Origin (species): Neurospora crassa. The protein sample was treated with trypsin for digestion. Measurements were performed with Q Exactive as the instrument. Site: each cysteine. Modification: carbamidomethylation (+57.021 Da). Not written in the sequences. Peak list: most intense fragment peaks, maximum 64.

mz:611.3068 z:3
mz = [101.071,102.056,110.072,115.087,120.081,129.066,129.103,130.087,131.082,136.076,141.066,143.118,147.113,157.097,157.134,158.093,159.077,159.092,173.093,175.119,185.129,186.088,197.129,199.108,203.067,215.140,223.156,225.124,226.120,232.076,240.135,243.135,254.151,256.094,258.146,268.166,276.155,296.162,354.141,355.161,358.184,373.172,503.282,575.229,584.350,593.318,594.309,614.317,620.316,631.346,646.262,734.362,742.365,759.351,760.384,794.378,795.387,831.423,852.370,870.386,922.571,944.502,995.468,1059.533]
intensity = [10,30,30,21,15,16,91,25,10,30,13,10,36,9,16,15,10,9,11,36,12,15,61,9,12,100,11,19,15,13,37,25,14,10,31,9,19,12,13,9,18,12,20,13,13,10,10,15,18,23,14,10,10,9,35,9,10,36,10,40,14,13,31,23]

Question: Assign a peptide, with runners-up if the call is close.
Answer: ELASDEKDLAEQNIEK
Match confidence: fairly high, 90%

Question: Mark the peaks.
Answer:
  215.140 a2
  129.103 y1-H2O
  870.386 b8-H2O
  831.423 y7
  147.113 y1
  760.384 y6
  258.146 y2-H2O
  102.056 a1
  243.135 b2
  130.087 y1-NH3
  1059.533 y9
  631.346 y5
  503.282 y4
  276.155 y2
  225.124 b2-H2O
  157.134 LA-CO internal
  614.317 y5-NH3
  141.066 AS-H2O internal
  944.502 y8
  373.172 DEK internal
  296.162 b3-H2O
  203.067 SD internal
  185.129 LA internal
  795.387 y14^2
  131.082 AS-CO internal
  159.077 AS internal
  742.365 y6-H2O
  101.071 Q immonium
  355.161 DEK-H2O internal

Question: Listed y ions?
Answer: y1, y2, y4, y5, y6, y7, y8, y9 and y14.

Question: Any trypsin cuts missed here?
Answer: missed=1; after K7.